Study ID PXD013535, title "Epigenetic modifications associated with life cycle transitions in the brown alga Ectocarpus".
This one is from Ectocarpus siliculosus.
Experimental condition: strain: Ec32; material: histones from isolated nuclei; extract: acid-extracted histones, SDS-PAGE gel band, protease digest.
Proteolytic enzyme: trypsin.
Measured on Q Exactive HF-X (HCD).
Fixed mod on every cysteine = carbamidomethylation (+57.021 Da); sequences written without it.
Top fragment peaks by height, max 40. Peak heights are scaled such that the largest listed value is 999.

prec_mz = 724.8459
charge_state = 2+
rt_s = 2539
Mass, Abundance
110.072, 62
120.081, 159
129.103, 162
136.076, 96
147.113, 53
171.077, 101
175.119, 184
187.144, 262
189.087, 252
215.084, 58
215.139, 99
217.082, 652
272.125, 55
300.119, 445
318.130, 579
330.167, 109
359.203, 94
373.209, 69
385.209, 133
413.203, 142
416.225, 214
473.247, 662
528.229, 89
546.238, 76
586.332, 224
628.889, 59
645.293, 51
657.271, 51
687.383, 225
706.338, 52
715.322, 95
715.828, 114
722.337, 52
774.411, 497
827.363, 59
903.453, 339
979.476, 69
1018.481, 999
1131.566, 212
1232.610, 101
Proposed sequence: TDTIDESTIGGPSR (confident)
Mods: none
Chemical formula: C58H97N17O26
Calculated monoisotopic mass: 1447.6791 Da
Error: -1.3 ppm
Explained intensity: 81%
Bond coverage: 11 of 13
Species: Ectocarpus siliculosus
Peak labels: 175.119 y1, 187.144 TI-CO internal, 189.087 a2, 215.139 TI internal, 217.082 b2, 300.119 b3-H2O, 318.130 b3, 330.167 DTI internal, 359.203 y3, 413.203 b4-H2O, 416.225 y4, 473.247 y5, 528.229 b5-H2O, 546.238 b5, 586.332 y6, 657.271 b6-H2O, 687.383 y7, 774.411 y8, 903.453 y9, 1018.481 y10, 1131.566 y11, 1232.610 y12